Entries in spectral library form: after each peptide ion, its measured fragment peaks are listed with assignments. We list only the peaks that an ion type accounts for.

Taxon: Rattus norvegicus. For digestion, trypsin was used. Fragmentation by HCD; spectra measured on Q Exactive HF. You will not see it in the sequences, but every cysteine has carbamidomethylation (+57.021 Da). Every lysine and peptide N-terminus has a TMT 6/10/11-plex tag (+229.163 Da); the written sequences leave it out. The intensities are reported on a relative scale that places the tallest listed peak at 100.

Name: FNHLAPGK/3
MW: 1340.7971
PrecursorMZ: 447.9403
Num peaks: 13
110.072 100 immonium H
120.081 27 immonium F
230.171 53 whole tag
265.679 23 y3++
314.674 52 b3++
371.218 9 b4++
376.276 68 y1
433.298 32 y2
491.283 55 b2
530.351 82 y3
600.344 12 a3
601.389 31 y4
628.342 64 b3
Confidence: 0.99